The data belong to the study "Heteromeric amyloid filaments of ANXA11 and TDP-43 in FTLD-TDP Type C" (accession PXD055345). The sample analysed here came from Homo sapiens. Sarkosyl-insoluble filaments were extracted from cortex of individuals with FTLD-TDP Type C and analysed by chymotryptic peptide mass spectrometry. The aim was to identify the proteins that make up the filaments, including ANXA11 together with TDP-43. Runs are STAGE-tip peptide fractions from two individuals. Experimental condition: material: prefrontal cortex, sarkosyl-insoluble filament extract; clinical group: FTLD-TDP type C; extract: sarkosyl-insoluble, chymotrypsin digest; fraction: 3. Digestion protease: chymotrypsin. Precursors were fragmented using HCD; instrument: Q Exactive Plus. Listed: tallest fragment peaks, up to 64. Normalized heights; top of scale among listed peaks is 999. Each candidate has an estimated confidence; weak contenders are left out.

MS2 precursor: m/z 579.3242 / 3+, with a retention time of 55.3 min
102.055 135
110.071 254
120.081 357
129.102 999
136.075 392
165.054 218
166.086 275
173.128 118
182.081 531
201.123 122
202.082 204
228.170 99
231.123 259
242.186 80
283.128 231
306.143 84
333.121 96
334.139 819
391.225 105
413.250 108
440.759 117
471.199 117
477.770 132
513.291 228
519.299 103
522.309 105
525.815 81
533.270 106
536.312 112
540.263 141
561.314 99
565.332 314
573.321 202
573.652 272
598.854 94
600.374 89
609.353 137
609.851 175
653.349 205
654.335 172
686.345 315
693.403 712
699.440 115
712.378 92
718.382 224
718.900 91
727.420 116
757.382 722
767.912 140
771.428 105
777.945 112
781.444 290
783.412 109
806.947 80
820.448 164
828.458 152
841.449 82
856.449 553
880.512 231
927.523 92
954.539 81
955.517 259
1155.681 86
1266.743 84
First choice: ELRGTEAVVKIKETY - secure, 99%
Mods: none
Error: -0.5 ppm
Protein: Plasma membrane calcium-transporting ATPase 2 (ATP2B2, Q01814)
Protein's organism: Homo sapiens
Observed mass: 1734.951 Da
Peptide ends: one end was not made by the enzyme
Order taken from the database: L2-E6, K12-E13
Ions assigned: 102.06 a1 | 136.08 imm. Y | 182.08 y1 | 283.13 y2 | 391.23 y6^2 | 440.76 y7^2 | 525.82 y9^2 | 536.31 y14^3 | 540.26 y4 | 573.32 precursor-H2O^3 | 573.65 precursor-NH3^3 | 598.85 b11^2 | 653.35 y5 | 686.35 b6 | 718.90 b13-NH3^2 | 727.42 b13^2 | 757.38 b7 | 777.95 b14^2 | 781.44 y6 | 828.46 a8 | 856.45 b8 | 880.51 y7 | 927.52 a9 | 955.52 b9